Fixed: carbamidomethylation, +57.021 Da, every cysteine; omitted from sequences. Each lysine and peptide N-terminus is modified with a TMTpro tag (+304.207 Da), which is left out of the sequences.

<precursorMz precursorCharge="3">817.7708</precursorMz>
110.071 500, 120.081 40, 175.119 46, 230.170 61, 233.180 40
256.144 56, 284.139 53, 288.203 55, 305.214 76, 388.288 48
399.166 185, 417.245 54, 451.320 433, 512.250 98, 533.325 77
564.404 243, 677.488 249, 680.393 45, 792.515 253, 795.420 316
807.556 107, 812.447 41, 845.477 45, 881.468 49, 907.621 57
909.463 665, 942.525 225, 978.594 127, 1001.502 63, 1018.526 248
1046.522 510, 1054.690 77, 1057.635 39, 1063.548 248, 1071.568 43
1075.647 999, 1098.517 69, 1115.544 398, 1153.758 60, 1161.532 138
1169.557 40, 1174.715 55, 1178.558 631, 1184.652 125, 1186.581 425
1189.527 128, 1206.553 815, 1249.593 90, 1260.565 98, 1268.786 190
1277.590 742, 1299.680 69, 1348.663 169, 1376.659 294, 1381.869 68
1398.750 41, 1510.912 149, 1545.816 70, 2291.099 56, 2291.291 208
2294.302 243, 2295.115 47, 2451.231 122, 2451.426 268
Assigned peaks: 451.32 is y1 +K, 564.40 is y2 +L, 677.49 is y3 +L, 792.52 is y4 +D, 978.59 is y5 +W, 1075.65 is y6 +P, 1174.72 is y7 +V, 533.33 is b2 +VE, 680.39 is b3 +F, 795.42 is b4 +D, 909.46 is b5 +N, 1046.52 is b6 +H, 1206.55 is b7 +C, 1277.59 is b8 +A, 1376.66 is b9 +V, 1057.64 is y6-H2O, 1189.53 is b7-NH3, 1260.57 is b8-NH3, 881.47 is a5, 1018.53 is a6, 1178.56 is a7, 1249.59 is a8, 1348.66 is a9, 256.14 is internal-PW-CO, 284.14 is internal-PW, 399.17 is internal-PWD, 512.25 is internal-PWDL, 110.07 is immonium H, 120.08 is immonium F, 305.21 is whole tag
Best match: VEFDNHCAVPWDLLK [confident, 99%]
Modifications: only the fixed ones
Formula: C100[13C]14H173N23[15N]4O30S
Calculated mass: 2450.2913 Da
Mass error: -0.3 ppm
Protein: RCG37902 (Lrrc8b, A6K5Q4)
Position in protein: 60-74
Species: Rattus norvegicus

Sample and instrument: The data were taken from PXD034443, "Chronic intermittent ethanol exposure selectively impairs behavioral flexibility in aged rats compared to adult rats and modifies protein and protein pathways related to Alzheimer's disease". Taxonomy: Rattus norvegicus. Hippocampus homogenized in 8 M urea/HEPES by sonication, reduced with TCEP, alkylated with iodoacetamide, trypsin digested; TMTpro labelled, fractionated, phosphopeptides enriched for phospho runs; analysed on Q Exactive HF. The sample: material: hippocampus; time: aged (70 weeks old at start); tmt mix: ethanol gavage and water gavage rats; fraction: 17. The digesting enzyme was trypsin. The instrument used was Q Exactive HF.